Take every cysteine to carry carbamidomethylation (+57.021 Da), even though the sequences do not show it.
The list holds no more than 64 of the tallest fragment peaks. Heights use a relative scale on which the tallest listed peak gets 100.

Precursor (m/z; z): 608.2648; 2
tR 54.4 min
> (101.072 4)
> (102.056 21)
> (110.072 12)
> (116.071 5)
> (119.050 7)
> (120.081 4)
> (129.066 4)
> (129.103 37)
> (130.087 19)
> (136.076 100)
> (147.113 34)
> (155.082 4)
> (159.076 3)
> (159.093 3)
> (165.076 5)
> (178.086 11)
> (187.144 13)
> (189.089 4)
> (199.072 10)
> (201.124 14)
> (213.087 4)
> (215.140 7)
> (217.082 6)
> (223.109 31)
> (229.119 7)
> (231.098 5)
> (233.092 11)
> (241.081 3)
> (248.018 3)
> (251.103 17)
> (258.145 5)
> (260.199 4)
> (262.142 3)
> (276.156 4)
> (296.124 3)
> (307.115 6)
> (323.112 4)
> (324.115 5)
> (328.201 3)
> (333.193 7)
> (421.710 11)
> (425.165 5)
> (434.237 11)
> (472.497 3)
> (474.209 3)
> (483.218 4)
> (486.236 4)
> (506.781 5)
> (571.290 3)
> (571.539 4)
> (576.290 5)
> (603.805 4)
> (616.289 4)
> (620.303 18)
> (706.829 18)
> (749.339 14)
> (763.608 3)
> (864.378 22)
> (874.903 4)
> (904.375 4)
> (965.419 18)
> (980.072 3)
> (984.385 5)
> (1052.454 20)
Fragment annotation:
Imm-E 102.056
y1-H2O 129.103
y1-NH3 130.087
Imm-Y 136.076
y1 147.113
Imm-W 159.093
ST internal 189.089
TN[+0.9840]-H2O internal 199.072
ET-H2O internal 213.087
TN[+0.9840] internal 217.082
a2 223.109
ET internal 231.098
b2-H2O 233.092
b2 251.103
y2 333.193
y3 434.237
y8-H2O 2+ 474.209
y8 2+ 483.218
y5 620.303
y6 749.339
y7 864.378
y8 965.419
y9 1052.454
First choice: YSTN[+0.9840]EGETWK (confident)
Modifications: deamidation on N4; Molecular formula: C53H74N12O21; Theoretical neutral mass: 1214.5091 Da; Mass error: +4.8 ppm; Explained intensity: 65%; Cleavages seen: 8 of 9; Source protein: Sortilin-related receptor (SORL1, Q92673); Species: Homo sapiens; Precursor neutral mass: 1214.515 Da; Order taken from the database: G6-E7

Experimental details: The material is from Homo sapiens. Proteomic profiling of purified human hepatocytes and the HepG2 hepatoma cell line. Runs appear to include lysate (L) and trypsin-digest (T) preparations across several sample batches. Conditions of this sample: method: Q Exactive, LC-MS/MS. For digestion, trypsin was used. The fragments were produced by HCD.